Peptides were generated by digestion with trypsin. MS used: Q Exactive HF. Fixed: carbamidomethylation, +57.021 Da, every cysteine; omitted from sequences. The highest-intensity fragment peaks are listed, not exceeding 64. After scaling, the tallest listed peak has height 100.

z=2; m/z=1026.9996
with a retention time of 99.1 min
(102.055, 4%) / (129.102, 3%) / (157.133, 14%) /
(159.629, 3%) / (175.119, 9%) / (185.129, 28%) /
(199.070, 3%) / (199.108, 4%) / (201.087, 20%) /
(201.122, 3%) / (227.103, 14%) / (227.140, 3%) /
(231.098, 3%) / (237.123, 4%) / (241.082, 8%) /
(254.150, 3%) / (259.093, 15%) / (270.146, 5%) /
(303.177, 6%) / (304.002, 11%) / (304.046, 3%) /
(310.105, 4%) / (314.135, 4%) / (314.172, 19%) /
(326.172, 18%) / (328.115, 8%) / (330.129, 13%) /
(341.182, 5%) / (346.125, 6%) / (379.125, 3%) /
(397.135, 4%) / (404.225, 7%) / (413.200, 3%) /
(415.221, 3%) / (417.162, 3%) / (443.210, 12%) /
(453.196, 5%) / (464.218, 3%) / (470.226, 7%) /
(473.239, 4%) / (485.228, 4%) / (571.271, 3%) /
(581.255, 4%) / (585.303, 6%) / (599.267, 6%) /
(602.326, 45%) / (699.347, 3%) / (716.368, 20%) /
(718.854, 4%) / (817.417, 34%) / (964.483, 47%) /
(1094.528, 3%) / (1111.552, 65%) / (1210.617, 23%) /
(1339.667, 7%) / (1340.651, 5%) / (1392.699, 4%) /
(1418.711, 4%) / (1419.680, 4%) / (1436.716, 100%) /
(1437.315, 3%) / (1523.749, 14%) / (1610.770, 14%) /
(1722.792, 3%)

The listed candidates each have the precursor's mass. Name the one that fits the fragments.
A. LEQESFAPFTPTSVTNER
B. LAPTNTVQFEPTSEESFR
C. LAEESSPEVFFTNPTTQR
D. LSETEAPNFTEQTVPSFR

C, namely LAEESSPEVFFTNPTTQR.

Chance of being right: 0.99
Fragment ions: {"y1": 175.119, "y2": 303.177, "y3": 404.225, "y5": 602.326, "y6": 716.368, "y7": 817.417, "y8": 964.483, "y9": 1111.552, "y10": 1210.617, "y11": 1339.667, "y12": 1436.716, "y12++": 718.854, "y13": 1523.749, "y14": 1610.770, "b2": 185.129, "b3": 314.172, "b4": 443.210, "y5-NH3": 585.303, "y6-NH3": 699.347, "y9-NH3": 1094.528, "y12-H2O": 1418.711, "y12-NH3": 1419.680, "y15-NH3": 1722.792, "b6-H2O": 599.267, "a2": 157.133, "a4": 415.221, "PT internal": 199.108, "AE internal": 201.087, "PE internal": 227.103, "EE-CO internal": 231.098, "EE-H2O internal": 241.082, "EE internal": 259.093, "SPE internal": 314.135, "PEV internal": 326.172, "EES-H2O internal": 328.115, "AEE internal": 330.129, "EES internal": 346.125, "SPEV internal": 413.200, "AEES internal": 417.162, "PEVF internal": 473.239, "Imm-E": 102.055}